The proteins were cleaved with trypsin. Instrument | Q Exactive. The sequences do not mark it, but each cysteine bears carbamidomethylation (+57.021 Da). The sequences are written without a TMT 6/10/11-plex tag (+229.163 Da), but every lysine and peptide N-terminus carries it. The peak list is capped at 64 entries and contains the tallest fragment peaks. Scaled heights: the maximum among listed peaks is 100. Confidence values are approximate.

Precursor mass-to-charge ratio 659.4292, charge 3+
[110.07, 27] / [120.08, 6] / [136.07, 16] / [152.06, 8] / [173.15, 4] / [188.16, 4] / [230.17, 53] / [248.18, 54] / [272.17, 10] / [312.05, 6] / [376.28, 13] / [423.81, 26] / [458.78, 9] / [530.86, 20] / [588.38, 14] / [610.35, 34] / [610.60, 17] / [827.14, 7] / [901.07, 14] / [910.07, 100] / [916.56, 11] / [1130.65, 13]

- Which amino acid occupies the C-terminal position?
  The residue is lysine (K).

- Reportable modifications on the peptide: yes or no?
  Negative.

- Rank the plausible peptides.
  VKDDVDKLK
How sure: secure

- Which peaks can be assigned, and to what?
  376.28 is y(1), 423.81 is y(3) 2+, 530.86 is y(5) 2+, 588.38 is y(6) 2+, 916.56 is b(4), 458.78 is b(4) 2+, 1130.65 is b(6), 230.17 is tag ion

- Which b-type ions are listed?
  b4 and b6.